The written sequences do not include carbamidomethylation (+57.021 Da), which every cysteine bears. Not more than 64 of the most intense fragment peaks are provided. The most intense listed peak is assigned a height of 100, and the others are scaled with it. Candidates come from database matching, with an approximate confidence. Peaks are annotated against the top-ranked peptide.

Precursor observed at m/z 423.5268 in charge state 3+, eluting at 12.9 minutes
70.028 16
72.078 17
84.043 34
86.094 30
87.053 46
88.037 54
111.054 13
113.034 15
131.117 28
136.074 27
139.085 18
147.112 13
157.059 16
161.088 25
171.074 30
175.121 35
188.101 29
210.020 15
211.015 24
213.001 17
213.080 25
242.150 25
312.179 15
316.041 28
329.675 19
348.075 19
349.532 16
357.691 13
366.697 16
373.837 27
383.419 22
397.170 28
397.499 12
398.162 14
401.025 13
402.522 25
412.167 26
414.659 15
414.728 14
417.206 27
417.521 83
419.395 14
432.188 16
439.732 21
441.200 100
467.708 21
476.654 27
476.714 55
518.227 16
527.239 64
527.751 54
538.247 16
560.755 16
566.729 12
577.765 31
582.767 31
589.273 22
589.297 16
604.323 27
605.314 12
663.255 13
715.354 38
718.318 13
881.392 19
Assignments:
84.043: imm E-H2O
136.074: imm Y
175.121: y1
188.101: a2
312.179: y2
417.521: p-H2O^3
432.188: y6-H2O^2
441.200: y6^2
467.708: y7-H2O^2
476.714: y7^2
518.227: y8-H2O^2
527.239: y8^2
577.765: y9^2
589.273: y4
663.255: b6-NH3
718.318: y5
881.392: y6
Sequence: NTTAYENYHR - near certain, 99%
Mods: none
Theoretical neutral mass: 1267.5582 Da
Error: +0.3 ppm
Matched intensity: 36%
Backbone bonds with an ion: 8 of 9
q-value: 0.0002
Neutral mass: 1267.559 Da

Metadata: In terms of species, the sample is from Morus alba. Experimental condition: material: suspension culture cells; extract: total protein, phenol extraction, tryptic digest; time: 24 h. For digestion, trypsin was used. Peptides were fragmented with CID and the spectra were recorded on 6550 iFunnel Q-TOF LC/MS.